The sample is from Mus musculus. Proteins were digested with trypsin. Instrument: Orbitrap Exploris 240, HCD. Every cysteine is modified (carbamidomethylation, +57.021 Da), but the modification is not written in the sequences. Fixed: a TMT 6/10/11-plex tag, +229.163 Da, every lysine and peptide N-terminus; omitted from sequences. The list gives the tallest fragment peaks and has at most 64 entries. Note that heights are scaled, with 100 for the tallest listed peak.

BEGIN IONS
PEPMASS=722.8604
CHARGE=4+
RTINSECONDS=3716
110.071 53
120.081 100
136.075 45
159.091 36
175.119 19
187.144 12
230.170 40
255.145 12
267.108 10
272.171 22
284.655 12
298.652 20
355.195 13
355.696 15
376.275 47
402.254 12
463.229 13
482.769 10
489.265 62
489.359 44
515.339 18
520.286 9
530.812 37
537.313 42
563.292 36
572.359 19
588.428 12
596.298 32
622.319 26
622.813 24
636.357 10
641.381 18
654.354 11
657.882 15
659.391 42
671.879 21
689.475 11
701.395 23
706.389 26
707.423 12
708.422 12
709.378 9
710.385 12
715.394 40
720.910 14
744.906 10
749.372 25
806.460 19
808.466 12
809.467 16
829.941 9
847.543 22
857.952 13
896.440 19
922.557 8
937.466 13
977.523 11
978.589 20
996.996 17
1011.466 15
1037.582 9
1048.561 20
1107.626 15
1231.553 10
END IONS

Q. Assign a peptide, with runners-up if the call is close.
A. GTWEKPGGASPMGYDFWYQPR [confident]

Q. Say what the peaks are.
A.
120.08 F immonium
136.08 Y immonium
159.09 W immonium
175.12 y1
230.17 intact tag
255.15 y2-NH3
272.17 y2
530.81 b5++
563.29 y4
636.36 b8++
641.38 internal EKPG
671.88 b9++
706.39 b10-H2O++
715.39 b10++
749.37 y5
857.95 b13++
896.44 y6
997.00 b15++
1011.47 y7
1231.55 y9
Further peaks fit a co-eluting peptide: TAIGSFNGALSTVPVHEMGTTVIK, 4+, precursor 722.90. Ions: y1 376.28, b2 402.25, y2 489.36, b3 515.34, b4 572.36, y3 588.43, b5 659.39, y4 689.48, b6 806.46, y6 847.54, b8 977.52, y7 978.59, b9 1048.56, y8 1107.63